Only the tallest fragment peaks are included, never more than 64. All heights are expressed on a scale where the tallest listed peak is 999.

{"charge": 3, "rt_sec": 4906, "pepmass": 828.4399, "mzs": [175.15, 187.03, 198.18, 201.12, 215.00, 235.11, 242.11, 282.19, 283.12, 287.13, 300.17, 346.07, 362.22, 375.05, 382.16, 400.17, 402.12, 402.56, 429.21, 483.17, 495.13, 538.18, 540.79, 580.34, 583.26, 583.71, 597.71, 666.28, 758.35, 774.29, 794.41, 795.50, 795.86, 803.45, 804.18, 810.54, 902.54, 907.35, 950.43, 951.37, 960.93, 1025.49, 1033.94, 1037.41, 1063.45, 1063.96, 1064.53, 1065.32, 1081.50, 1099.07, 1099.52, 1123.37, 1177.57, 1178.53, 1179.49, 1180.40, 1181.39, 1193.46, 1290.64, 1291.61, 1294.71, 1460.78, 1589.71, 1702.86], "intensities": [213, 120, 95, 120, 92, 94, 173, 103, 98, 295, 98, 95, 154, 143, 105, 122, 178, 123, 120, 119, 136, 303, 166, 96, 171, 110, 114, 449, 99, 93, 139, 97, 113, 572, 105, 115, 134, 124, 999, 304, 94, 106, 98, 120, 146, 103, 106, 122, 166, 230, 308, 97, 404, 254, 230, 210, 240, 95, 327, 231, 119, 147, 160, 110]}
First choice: TK[Carbamidomethyl]LEDHLEGIINIFHQYSIR
Certainty: low
Other possibilities: [Carbamidomethyl]-TKLEDHLEGIINIFHQYSIR - very low
Peak assignments (top candidate): 175.15 (y1); 375.05 (y3); 538.18 (y4); 666.28 (y5); 803.45 (y6); 402.12 (y6++); 950.43 (y7); 1177.57 (y9); 1290.64 (y10); 1460.78 (y12); 1589.71 (y13); 795.86 (y13++); 1702.86 (y14); 1099.52 (y18++); 287.13 (b2); 400.17 (b3); 201.12 (b3++); 540.79 (b9++); 1193.46 (b10); 597.71 (b10++); 382.16 (b3-H2O); 758.35 (b13-H2O++); 1063.45 (y8 or b9-NH3); 951.37 (y7 iso1); 1178.53 (y9 iso1); 1291.61 (y10 iso1)

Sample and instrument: enzyme=trypsin. MS2 fragmentation method: HCD. Fragments were measured at unit resolution, so match them within 0.5 m/z.